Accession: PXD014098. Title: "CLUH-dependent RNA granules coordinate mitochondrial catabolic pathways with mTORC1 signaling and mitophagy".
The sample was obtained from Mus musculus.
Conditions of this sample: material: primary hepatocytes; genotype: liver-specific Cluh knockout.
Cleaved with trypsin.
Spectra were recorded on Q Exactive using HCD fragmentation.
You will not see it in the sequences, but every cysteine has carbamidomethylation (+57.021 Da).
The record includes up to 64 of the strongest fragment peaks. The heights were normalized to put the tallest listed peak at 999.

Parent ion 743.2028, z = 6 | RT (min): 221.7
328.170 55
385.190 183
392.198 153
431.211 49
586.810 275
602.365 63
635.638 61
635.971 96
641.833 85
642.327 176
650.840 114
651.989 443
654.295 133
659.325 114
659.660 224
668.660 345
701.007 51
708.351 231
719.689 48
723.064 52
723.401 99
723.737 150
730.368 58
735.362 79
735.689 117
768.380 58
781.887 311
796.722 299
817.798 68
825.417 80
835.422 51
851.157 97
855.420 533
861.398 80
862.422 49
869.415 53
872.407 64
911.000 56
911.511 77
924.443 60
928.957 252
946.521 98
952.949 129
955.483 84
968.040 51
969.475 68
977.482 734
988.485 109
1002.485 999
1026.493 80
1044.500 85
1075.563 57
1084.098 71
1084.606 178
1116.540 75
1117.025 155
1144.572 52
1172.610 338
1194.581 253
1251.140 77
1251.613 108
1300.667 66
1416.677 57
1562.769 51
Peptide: LFVTHGGMNSVMEAVHHGVPMVGIPFFFDQPENMVRVEAK
Match confidence: probable, 90%
Mods: none
Elemental formula: C201H305N53O54S4
Calculated mass: 4453.1632 Da
Precursor error: +2.2 ppm
Explained intensity: 73%
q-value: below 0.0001
Source protein: UDP-glucuronosyltransferase 3A2 (Ugt3a2, Q8JZZ0)
Measured neutral mass: 4453.173 Da
Marked peaks:
328.170 55 internal VPM
385.190 183 internal GVPM
392.198 153 internal PFF
431.211 49 unassigned
586.810 275 y10^2
602.365 63 y5
635.638 61 b18^3
635.971 96 b18^3 iso1
641.833 85 y11-H2O^2
642.327 176 y11-NH3^2
650.840 114 y11^2
651.989 443 y16^3
654.295 133 internal PFFFD
659.325 114 unassigned
659.660 224 unassigned
668.660 345 b19^3
701.007 51 b20^3
708.351 231 y12^2
719.689 48 unassigned
723.064 52 unassigned
723.401 99 unassigned
723.737 150 unassigned
730.368 58 unassigned
735.362 79 unassigned
735.689 117 unassigned
768.380 58 unassigned
781.887 311 y13^2
796.722 299 b23^3
817.798 68 unassigned
825.417 80 b8-H2O
835.422 51 unassigned
851.157 97 unassigned
855.420 533 y14^2
861.398 80 unassigned
862.422 49 unassigned
869.415 53 unassigned
872.407 64 unassigned
911.000 56 unassigned
911.511 77 unassigned
924.443 60 b17^2
928.957 252 y15^2
946.521 98 y8
952.949 129 b18^2
955.483 84 unassigned
968.040 51 unassigned
969.475 68 unassigned
977.482 734 y16^2
988.485 109 unassigned
1002.485 999 b19^2
1026.493 80 b10-H2O
1044.500 85 b10
1075.563 57 y9
1084.098 71 unassigned
1084.606 178 unassigned
1116.540 75 b21^2
1117.025 155 unassigned
1144.572 52 unassigned
1172.610 338 y10
1194.581 253 b23^2
1251.140 77 b24^2
1251.613 108 unassigned
1300.667 66 y11
1416.677 57 unassigned
1562.769 51 y13